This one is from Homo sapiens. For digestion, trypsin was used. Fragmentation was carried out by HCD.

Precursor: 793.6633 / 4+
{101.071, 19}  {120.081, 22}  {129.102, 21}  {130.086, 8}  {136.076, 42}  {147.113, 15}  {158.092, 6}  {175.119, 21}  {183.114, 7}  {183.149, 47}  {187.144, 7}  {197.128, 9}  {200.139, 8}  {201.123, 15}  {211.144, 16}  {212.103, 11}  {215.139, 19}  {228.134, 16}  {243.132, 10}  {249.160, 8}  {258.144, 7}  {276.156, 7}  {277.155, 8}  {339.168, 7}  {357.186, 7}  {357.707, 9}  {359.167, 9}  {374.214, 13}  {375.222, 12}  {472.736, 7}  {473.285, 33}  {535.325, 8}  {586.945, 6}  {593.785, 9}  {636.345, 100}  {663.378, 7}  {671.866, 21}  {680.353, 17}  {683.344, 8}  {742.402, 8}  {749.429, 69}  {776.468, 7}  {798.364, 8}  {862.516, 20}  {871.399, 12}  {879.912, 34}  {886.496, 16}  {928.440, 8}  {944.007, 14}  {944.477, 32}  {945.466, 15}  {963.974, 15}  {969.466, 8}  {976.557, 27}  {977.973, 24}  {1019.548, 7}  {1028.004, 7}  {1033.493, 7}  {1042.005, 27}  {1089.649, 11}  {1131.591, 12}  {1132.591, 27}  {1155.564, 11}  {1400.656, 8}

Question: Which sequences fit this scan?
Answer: RKFFYSDQNVDSRDPVQLNLLYVQAR
Assignment confidence: 99%

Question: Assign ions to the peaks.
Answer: 636.345 is y5, 749.429 is y6, 136.076 is imm. Y, 879.912 is b14 2+, 473.285 is y4, 976.557 is y8, 1042.005 is b17 2+, 977.973 is b16 2+, 120.081 is imm. F, 175.119 is y1, 862.516 is y7, 101.071 is imm. Q, 228.134 is int VQ, 886.496 is y15 2+, 944.007 is y16 2+, 374.214 is y3, 375.222 is y6 2+, 871.399 is b14-NH3 2+, 1155.564 is b19 2+, 1089.649 is y9, 593.785 is b9 2+, 197.128 is int PV, 359.167 is int DSR, 249.160 is int LY-CO, 200.139 is int VQ-CO, 1400.656 is b11, 277.155 is int LY, 928.440 is b15 2+, 969.466 is b16-NH3 2+, 742.402 is b5, 1033.493 is b17-NH3 2+, 357.186 is y3-NH3, 472.736 is b7 2+, 586.945 is b14 3+, 158.092 is y1-NH3

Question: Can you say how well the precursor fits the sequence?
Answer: The theoretical value, m/z 793.6638, yields a relative error of -0.6 ppm.

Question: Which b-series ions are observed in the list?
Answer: b5, b7, b9, b11, b14, b15, b16, b17 and b19.

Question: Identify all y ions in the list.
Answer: y1, y3, y4, y5, y6, y7, y8, y9, y15 and y16.